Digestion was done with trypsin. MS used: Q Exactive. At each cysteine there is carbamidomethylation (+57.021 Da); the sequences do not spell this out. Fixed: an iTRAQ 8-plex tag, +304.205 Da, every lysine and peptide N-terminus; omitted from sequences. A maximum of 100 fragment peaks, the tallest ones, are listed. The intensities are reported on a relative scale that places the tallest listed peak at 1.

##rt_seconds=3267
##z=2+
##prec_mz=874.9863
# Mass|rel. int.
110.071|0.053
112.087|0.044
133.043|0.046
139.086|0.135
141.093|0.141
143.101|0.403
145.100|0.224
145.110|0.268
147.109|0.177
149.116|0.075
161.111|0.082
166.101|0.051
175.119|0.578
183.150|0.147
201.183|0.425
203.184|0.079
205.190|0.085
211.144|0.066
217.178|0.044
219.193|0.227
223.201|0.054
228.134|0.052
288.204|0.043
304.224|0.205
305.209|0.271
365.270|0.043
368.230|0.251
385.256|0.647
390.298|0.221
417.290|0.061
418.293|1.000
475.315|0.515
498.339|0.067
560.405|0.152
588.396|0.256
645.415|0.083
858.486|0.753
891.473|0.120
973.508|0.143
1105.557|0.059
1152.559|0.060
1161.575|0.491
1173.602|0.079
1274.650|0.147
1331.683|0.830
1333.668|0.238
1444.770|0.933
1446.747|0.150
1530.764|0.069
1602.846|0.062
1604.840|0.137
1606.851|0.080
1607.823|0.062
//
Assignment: LGIGMDTCVIPLR (high)
Mods: only the fixed ones; Chemical formula: C69[13C]7H133N20[15N]O21S2; Precursor error: -2.9 ppm; Explained intensity: 59%; Cleavages seen: 11 of 12; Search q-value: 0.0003; Observed mass: 1747.958 Da; Order taken from the database: T7-C8
Ions assigned: y1 = 175.12 | y2 = 288.20 | y3 = 385.26 | y4 = 498.34 | y7 = 858.49 | y8 = 973.51 | y10 = 1161.58 | y11 = 1274.65 | y12 = 1331.68 | b1 = 418.29 | b2 = 475.32 | b3 = 588.40 | b4 = 645.42 | b8 = 1152.56 | y3-NH3 = 368.23 | a1 = 390.30 | a3 = 560.41 | internal IP-CO = 183.15 | internal IP = 211.14 | internal GIG = 228.13 | immonium R-NH3 = 112.09 | immonium C(cam) = 133.04 | intact tag = 305.21